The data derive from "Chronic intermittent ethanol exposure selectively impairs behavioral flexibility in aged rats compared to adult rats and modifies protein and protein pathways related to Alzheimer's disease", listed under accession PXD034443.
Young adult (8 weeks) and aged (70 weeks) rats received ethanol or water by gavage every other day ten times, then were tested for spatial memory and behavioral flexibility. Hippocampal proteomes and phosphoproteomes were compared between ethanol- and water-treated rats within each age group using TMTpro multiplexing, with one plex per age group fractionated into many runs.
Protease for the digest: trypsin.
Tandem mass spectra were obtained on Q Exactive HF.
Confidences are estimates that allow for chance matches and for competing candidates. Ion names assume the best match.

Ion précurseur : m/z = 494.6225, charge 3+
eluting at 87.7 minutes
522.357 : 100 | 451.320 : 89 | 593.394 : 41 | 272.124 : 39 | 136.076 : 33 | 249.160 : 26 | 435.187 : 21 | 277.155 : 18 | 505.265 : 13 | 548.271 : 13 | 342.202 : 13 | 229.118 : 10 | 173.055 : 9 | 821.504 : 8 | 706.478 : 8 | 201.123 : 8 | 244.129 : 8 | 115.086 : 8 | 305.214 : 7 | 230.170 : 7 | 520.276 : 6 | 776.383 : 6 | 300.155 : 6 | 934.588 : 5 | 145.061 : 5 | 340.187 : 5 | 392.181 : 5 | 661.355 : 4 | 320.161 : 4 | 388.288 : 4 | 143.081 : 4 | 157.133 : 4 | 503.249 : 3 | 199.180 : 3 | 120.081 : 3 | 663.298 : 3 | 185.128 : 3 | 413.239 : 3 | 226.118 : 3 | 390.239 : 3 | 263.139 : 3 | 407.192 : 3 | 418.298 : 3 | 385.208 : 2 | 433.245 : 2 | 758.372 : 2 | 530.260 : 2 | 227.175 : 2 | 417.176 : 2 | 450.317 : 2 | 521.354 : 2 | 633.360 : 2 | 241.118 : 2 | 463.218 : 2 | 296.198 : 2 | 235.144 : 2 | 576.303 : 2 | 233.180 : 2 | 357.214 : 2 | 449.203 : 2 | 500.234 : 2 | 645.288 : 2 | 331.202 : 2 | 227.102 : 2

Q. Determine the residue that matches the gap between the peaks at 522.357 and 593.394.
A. The step is 71.037; alanine (A) has residue mass 71.037 and matches it.

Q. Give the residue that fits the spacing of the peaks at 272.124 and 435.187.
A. Here the gap is 163.063, a match for tyrosine (Y) with its residue mass of 163.063.

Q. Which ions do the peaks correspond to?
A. [(115.086, "internal AA-CO"), (136.076, "Imm-Y"), (143.081, "internal AA"), (145.061, "a2+"), (157.133, "internal LA-CO"), (173.055, "b2+"), (185.128, "internal LA"), (199.180, "internal IL-CO"), (201.123, "internal LD-CO"), (227.175, "internal IL"), (229.118, "internal LD"), (235.144, "internal VY-CO"), (244.129, "a3+"), (249.160, "internal YI-CO"), (263.139, "internal VY"), (272.124, "b3+"), (277.155, "internal YI"), (300.155, "internal DLA"), (305.214, "tag ion"), (320.161, "internal GVY"), (342.202, "internal ILD"), (390.239, "internal YIL"), (407.192, "a4+"), (413.239, "internal LDLA"), (417.176, "b4-H2O+"), (433.245, "internal GVYI"), (435.187, "b4+"), (451.320, "y1+"), (505.265, "internal YILD"), (520.276, "a5+"), (522.357, "y2+"), (530.260, "b5-H2O+"), (548.271, "b5+"), (593.394, "y3+"), (633.360, "a6+"), (661.355, "b6+"), (706.478, "y4+"), (758.372, "b7-H2O+"), (776.383, "b7+"), (821.504, "y5+"), (934.588, "y6+")]

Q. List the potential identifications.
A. DGVYILDLAAK[TMTpro]
Chance of being right: 99%